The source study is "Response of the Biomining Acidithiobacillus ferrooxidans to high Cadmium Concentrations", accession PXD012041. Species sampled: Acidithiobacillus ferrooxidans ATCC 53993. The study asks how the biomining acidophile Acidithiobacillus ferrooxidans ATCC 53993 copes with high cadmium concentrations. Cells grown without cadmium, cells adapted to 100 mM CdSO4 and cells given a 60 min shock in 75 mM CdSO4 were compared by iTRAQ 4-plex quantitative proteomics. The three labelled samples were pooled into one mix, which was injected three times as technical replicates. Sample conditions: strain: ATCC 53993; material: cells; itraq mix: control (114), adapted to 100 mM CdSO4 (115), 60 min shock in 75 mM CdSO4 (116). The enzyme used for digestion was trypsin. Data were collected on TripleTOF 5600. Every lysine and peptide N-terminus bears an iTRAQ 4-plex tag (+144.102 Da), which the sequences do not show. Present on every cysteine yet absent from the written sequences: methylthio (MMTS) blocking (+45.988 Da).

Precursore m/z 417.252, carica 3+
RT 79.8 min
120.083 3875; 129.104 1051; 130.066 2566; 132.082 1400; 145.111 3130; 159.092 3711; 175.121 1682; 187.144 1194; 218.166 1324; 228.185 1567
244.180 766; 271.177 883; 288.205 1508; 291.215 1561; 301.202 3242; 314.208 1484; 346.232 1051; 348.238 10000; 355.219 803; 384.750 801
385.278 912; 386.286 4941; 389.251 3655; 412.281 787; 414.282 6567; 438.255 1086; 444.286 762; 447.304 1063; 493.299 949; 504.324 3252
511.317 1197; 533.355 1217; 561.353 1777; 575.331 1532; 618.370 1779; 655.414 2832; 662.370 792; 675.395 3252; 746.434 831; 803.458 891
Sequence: VGLFGGAGVGK (99%)
Share of listed intensity explained: 58%
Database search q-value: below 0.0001
Protein's organism: Acidithiobacillus ferrooxidans
Residues whose order the peaks leave open: none
Fragment matches: 348.238 y2, 414.282 b3, 386.286 a3, 120.083 immonium F, 504.324 y4, 675.395 b6, 301.202 b2, 145.111 intact tag, 618.370 b5, 561.353 b4, 291.215 y1, 533.355 a4, 447.304 y3, 803.458 b8, 746.434 b7, 244.180 b1